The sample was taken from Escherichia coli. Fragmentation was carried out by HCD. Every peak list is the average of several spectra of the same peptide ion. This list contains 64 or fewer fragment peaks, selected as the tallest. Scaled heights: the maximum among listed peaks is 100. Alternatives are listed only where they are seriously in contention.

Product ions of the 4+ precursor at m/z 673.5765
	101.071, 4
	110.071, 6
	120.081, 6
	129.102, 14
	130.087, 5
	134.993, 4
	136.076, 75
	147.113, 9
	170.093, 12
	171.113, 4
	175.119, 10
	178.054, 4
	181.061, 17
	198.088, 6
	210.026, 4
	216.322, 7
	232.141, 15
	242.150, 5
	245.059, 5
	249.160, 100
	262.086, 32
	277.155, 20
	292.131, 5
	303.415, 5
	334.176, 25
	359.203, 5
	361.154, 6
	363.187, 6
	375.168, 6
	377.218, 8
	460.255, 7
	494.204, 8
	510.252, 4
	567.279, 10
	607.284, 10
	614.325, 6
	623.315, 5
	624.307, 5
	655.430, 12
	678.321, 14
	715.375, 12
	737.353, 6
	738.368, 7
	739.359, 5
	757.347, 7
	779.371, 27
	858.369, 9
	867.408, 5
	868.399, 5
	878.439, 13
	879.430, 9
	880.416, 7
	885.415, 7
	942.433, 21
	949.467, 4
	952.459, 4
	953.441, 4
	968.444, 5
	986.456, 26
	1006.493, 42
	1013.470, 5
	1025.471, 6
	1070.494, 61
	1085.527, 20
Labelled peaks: 175.12 y1 +R, 232.14 y2 +G, 494.20 y4 +M(+15.99)D, 607.28 y5 +L, 678.32 y6 +A, 779.37 y7 +T, 942.43 y8 +Y, 1013.47 y9 +A, 1070.49 y10 +G, 614.33 y6-CH4SO, 715.38 y7-CH4SO, 878.44 y8-CH4SO, 949.47 y9-CH4SO, 1006.49 y10-CH4SO, 242.15 int. IGA, 292.13 int. GAY, 334.18 int. YIG, 567.28 int. C(+57.02)HRL, 110.07 Imm-H, 136.08 Imm-Y, 879.43 y8-CH4SO iso1
Putative peptide: AMDVYC(+57.02)HRLAKYIGAYTALM(+15.99)DGR
Confidence in the match: fairly high
Modifications: carbamidomethylation on C6 and oxidation on M20 | Molecular formula: C117H183N33O34S3 | Explained intensity: 46% | Source protein: Acetate kinase (ackA, P0A6A3) | Position in protein: 302-324 | Taxon: Escherichia coli | Stretches of unproven order: A1-I13, M20-D21